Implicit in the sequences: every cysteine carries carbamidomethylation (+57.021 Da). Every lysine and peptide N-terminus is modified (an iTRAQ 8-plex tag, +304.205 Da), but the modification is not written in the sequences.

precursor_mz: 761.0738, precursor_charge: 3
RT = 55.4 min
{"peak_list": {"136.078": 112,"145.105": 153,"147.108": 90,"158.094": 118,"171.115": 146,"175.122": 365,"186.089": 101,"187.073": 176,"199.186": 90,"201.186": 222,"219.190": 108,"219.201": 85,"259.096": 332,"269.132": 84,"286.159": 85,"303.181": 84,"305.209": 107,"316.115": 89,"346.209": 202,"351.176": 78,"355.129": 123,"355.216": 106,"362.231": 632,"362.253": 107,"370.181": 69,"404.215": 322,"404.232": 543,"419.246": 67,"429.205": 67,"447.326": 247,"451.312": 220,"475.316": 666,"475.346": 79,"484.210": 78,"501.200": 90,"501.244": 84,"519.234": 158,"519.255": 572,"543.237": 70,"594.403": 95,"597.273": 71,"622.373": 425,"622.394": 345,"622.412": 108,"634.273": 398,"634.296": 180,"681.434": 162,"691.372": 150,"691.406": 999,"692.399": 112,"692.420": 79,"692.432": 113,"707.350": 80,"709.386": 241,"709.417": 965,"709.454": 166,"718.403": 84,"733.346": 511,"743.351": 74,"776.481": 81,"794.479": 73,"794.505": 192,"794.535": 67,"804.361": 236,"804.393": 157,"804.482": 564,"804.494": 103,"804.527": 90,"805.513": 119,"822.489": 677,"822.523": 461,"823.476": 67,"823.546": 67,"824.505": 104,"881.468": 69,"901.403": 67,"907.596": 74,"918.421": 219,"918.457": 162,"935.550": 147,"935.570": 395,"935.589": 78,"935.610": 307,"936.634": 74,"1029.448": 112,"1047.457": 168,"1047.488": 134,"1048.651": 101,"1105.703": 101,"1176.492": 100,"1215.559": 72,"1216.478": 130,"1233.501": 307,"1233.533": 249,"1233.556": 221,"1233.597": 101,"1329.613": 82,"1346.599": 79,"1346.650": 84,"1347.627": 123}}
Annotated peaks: {"175.122": "y1 +R", "303.181": "y2 +Q", "404.232": "y3 +T", "519.255": "y4 +D", "634.273": "y5 +D", "733.346": "y6 +V", "804.393": "y7 +A", "918.421": "y8 +N", "1047.457": "y9 +E", "1176.492": "y10 +E", "1233.533": "y11 +G", "1346.599": "y12 +L", "362.231": "b1 +G", "475.316": "b2 +L", "622.394": "b3 +F", "709.417": "b4 +S", "822.489": "b5 +L", "935.589": "b6 +I", "1048.651": "b7 +L", "1105.703": "b8 +G", "158.094": "y1-NH3", "501.244": "y4-H2O", "901.403": "y8-NH3", "1029.448": "y9-H2O", "1329.613": "y12-NH3", "691.406": "b4-H2O", "804.494": "b5-H2O", "447.326": "a2", "594.403": "a3", "794.505": "a5", "907.596": "a6", "186.089": "int. NA", "187.073": "int. GE", "316.115": "int. GEE", "305.209": "cleaved tag"}
Assignment: GLFSLILGEENAVDDTQR (very high, 99%)
Mods: only the fixed ones; Elemental formula: C92[13C]7H161N26[15N]O34; Monoisotopic mass: 2280.1904 Da; Error: +4.0 ppm; Observed mass: 2280.200 Da; Stretches of unproven order: none

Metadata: Source organism: Arachis hypogaea. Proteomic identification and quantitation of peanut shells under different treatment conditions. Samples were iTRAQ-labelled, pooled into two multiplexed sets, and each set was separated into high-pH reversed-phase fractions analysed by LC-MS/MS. Cleavage enzyme: trypsin. The instrument used was TripleTOF 5600.